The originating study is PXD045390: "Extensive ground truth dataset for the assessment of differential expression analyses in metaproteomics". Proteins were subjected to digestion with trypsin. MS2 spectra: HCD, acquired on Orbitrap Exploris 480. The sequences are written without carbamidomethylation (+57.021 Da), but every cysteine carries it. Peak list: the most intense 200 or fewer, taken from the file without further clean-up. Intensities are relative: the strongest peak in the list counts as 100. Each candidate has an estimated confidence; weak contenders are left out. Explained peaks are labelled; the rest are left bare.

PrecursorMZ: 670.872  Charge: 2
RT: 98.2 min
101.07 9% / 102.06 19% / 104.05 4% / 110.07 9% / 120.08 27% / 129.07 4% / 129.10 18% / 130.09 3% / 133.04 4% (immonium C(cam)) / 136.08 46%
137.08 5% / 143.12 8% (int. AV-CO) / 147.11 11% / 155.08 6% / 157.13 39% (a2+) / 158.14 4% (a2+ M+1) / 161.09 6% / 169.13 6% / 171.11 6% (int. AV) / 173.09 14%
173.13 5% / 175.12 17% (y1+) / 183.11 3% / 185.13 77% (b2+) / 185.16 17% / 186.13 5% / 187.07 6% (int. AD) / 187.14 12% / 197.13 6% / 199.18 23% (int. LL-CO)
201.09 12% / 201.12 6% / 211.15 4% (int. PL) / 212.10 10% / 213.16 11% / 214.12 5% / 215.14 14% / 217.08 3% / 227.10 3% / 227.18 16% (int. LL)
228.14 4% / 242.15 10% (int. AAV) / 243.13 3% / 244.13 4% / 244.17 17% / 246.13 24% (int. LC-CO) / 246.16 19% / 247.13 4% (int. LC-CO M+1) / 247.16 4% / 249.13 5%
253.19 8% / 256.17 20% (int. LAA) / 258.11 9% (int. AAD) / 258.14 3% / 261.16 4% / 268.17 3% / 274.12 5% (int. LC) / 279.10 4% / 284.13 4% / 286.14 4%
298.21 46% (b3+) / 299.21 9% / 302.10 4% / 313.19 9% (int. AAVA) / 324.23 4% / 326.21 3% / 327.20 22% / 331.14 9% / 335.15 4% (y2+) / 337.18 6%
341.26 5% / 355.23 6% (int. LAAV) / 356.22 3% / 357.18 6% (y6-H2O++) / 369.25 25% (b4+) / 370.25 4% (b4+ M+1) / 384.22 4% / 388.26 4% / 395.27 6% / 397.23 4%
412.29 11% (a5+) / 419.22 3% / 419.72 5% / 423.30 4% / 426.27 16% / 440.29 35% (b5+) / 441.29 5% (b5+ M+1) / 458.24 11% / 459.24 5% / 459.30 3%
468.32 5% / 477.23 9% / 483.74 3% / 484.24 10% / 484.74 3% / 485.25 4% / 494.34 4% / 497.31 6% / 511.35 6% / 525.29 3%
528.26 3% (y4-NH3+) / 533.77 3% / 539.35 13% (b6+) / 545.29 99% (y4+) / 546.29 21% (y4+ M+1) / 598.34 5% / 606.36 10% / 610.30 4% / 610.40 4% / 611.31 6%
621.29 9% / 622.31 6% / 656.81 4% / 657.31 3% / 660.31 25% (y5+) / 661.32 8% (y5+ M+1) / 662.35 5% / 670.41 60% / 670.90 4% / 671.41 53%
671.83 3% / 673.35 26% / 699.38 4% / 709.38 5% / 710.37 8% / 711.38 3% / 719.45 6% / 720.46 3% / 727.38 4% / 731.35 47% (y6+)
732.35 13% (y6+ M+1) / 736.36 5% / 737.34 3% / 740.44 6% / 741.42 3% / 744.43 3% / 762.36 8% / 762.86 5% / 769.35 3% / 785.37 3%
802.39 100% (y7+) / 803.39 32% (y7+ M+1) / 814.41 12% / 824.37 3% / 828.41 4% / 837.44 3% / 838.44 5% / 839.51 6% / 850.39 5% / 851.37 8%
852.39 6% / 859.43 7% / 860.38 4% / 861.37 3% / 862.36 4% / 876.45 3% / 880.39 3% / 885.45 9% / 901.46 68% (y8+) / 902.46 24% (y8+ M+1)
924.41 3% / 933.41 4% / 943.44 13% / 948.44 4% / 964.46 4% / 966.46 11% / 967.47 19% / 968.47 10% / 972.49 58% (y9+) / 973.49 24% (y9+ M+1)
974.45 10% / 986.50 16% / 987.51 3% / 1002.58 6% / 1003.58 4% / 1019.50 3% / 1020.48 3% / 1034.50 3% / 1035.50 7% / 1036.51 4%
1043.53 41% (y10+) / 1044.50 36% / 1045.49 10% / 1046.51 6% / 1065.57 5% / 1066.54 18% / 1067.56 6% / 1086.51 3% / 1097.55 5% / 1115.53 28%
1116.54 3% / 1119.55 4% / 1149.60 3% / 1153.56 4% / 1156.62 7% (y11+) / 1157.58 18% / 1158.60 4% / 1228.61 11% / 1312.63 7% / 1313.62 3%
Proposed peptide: ALLAAVAADPLCR [almost certain]
Elemental formula: C58H101N17O17S; Monoisotopic mass: 1339.7282 Da; Share of listed intensity explained: 45%; Measured neutral mass: 1339.729 Da; Order taken from the database: A1-L2, P10-L11